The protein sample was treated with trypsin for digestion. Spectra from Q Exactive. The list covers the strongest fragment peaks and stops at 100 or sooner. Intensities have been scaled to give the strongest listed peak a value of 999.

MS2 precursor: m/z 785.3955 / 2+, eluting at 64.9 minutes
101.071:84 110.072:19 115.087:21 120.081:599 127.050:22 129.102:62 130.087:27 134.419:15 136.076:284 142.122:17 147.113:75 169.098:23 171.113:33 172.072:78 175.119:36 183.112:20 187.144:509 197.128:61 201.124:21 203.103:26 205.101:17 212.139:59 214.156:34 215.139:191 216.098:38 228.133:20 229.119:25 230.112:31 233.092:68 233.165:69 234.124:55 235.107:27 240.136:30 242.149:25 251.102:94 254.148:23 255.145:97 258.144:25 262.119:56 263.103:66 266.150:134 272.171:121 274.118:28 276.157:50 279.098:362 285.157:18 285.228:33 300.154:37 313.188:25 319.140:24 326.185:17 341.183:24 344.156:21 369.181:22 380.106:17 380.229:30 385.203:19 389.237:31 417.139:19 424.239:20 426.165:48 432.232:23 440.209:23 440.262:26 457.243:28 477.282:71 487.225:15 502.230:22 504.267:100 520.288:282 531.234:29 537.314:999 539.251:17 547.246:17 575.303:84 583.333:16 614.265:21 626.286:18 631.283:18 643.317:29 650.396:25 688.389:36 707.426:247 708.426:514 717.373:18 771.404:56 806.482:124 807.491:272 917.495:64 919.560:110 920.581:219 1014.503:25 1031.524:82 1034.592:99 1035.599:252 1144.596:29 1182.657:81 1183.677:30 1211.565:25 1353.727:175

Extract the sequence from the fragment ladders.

The precursor at m/z 785.3955 with charge 2+ has a neutral mass of 1568.776 Da.

y series, C-terminal end first, starting from the mass of water plus a proton (19.018):
y1 147.113: +128.095 = K
y2 276.157: +129.044 = E
y3 389.237: +113.080 = L/I
y4 504.267: +115.030 = D
y5 575.303: +71.036 = A
y6 688.389: +113.086 = L/I
y8 917.495: +229.106 = possibly Q + T
What remains between the final y ion and the whole peptide (MH+)? 652.29 = unidentified residues

Here is the b series, read from the N-terminus and starting from a proton (1.007):
b2 279.098: +278.091 = possibly D + Y, or F + M, or M + M(+15.99)
b3 426.165: +147.067 = F
b4 539.251: +113.086 = L/I

Between the cleavages of b 539.251 and y 917.495, by the precursor mass: 114.04 = N

Result: [gap 278.091]FLN[gap 229.106]LADLEK, incomplete where a mass is shown. Leu and Ile weigh the same, so both are written L.

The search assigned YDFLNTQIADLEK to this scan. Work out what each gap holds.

The gap of 278.091 is YD, calculated 278.090.
The gap of 229.106 is TQ, calculated 229.106.
Its calculated mass is 1568.772 Da, and the precursor gives 1568.776.

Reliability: 0.99
Annotation: y1 = 147.113 | y2 = 276.157 | y3 = 389.237 | y4 = 504.267 | y5 = 575.303 | y6 = 688.389 | y8 = 917.495 | b2 = 279.098 | b3 = 426.165 | b4 = 539.251 | y1-H2O = 129.102 | y1-NH3 = 130.087 | y2-H2O = 258.144 | y9-NH3 = 1014.503 | a2 = 251.102 | int. IAD = 300.154 | int. QIA = 313.188 | int. NTQ = 344.156 | int. LNTQ = 457.243 | imm(Q) = 101.071 | imm(F) = 120.081 | imm(Y) = 136.076
Apparently also in the isolation window: TLGNFDLVGIPPAPR, 2+, precursor 783.94. Ions: y1 = 175.119 | b2 = 215.139 | y2 = 272.171 | y4 = 440.262 | y5 = 537.314 | y6 = 650.396 | y7 = 707.426